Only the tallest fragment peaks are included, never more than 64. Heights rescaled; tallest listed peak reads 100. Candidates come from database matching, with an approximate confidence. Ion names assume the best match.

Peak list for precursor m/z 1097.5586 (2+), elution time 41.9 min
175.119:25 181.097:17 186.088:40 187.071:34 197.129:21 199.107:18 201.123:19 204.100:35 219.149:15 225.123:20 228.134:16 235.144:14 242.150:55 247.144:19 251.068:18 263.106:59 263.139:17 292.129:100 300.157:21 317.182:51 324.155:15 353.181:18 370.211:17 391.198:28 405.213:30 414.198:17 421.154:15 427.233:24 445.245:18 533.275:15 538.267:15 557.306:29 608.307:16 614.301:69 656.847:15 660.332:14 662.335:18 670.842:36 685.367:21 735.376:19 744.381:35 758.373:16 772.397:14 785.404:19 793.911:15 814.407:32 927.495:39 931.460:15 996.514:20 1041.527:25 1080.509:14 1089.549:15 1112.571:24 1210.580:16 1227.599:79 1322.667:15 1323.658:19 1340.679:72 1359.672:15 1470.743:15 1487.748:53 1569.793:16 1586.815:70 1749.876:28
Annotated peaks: 186.088: y2-18, 187.071: y2-17, 204.100: y2, 219.149: internal FV-28, 228.134: internal IN, 235.144: internal VY-28, 242.150: internal QL, 247.144: internal FV, 263.139: internal VY, 292.129: internal YQ, 300.157: y3-17, 317.182: y3, 370.211: internal QLQ, 391.198: internal VYQ, 405.213: internal YQL, 414.198: internal INAD, 427.233: y4-18, 445.245: y4, 533.275: internal YQLQ, 538.267: internal FVYQ, 557.306: b6, 608.307: y5, 614.301: b13^2+, 662.335: b14-17^2+, 670.842: b14^2+, 685.367: b8, 735.376: b15-18^2+, 744.381: b15^2+, 785.404: b16-17^2+, 793.911: b16^2+, 814.407: b9, 927.495: b10, 1041.527: b11, 1112.571: b12, 1210.580: b13-17, 1227.599: b13, 1322.667: b14-18, 1323.658: b14-17, 1340.679: b14, 1470.743: b15-17, 1487.748: b15, 1569.793: b16-17, 1586.815: b16, 1749.876: b17
Likeliest peptide: KTGNGVGAEINADIFVYQLQG, firm
Modifications: none | Bonds covered: 13 of 20 | Measured neutral mass: 2193.103 Da

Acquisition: Organism: Pocillopora acuta. Sample conditions: material: whole larvae (pool of 10); time: planula larva. The sample was digested using trypsin. Recorded with HCD fragmentation (instrument: Q Exactive HF).